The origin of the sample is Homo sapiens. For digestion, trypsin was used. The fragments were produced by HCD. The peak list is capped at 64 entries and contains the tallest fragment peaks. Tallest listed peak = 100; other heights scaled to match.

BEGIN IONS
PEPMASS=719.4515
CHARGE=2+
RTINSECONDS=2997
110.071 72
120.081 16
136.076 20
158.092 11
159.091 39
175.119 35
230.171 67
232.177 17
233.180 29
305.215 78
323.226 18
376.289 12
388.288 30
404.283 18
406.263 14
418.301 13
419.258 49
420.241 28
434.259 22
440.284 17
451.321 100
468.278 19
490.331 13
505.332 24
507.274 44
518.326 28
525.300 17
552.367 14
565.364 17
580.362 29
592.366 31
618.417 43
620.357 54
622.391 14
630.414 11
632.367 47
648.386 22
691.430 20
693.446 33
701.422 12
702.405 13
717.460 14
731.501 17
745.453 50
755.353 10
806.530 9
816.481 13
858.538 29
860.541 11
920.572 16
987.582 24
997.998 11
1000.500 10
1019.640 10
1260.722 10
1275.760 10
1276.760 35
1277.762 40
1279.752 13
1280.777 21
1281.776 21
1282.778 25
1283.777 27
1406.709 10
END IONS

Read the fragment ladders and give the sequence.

The precursor ion (m/z 719.4515, charge 2+) has a neutral mass of 1436.888 Da.

The y-ion series, read from the C-terminus, with a start of 19.018 (water plus a proton):
y1 451.321: +432.303 = K(+304.21)
y2 580.362: +129.041 = E
y3 693.446: +113.084 = L/I
y4 806.530: +113.084 = L/I
y5 920.572: +114.042 = N
y6 1019.640: +99.068 = V
MH+ minus the last y ion: 418.26 = N with the terminal +304.21

With a proton (1.007) as the starting point, the b ladder from the N-terminus reads:
b1 419.258: +418.251 = N with the terminal +304.21
b2 518.326: +99.068 = V
b3 632.367: +114.041 = N
b4 745.453: +113.086 = L/I
b5 858.538: +113.085 = L/I
b6 987.582: +129.044 = E
From the end of the b ladder to the whole peptide (MH+, less water): 432.30 = K(+304.21)

Sequence matched: (+304.21)-NVNLLEK(+304.21) (theoretical mass 1436.885 Da). Telling L from I takes more than these masses.

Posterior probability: 99%
Peak identities: 305.215 -> intact tag; 419.258 -> b1; 440.284 -> VNLL internal; 451.321 -> y1; 490.331 -> a2; 518.326 -> b2; 580.362 -> y2; 632.367 -> b3; 693.446 -> y3; 717.460 -> a4; 745.453 -> b4; 806.530 -> y4; 858.538 -> b5; 920.572 -> y5; 987.582 -> b6; 1019.640 -> y6